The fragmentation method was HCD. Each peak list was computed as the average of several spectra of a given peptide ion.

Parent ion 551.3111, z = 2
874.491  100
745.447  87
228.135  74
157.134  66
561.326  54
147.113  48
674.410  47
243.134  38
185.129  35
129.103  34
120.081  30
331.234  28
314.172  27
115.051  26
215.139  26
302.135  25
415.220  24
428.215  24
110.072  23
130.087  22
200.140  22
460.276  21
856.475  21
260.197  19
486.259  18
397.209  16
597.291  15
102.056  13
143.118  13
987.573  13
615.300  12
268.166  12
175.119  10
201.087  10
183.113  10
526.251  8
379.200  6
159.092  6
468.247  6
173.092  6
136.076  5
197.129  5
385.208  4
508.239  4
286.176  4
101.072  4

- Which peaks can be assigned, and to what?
  102.06 E immonium
115.05 b1
129.10 y1-H2O
130.09 y1-NH3
147.11 y1
157.13 internal AL-CO
173.09 internal EA-CO
185.13 internal AL
197.13 internal LT-H2O
200.14 a2
201.09 internal EA
215.14 internal LT
228.14 b2
243.13 internal IE
260.20 y2
268.17 internal ALT-H2O
286.18 internal ALT
302.14 internal TEA
314.17 internal IEA
331.23 y3
415.22 internal EALT
428.22 b4
460.28 y4
561.33 y5
674.41 y6
745.45 y7
856.48 y8-H2O
874.49 y8
987.57 y9

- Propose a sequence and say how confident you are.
  1. (carb)-AIEALTEAIK: near certain, 99%

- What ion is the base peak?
  m/z 874.491 is y8: the last 8 residues (EALTEAIK), charge 1+.

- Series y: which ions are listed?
  y1, y2, y3, y4, y5, y6, y7, y8 and y9.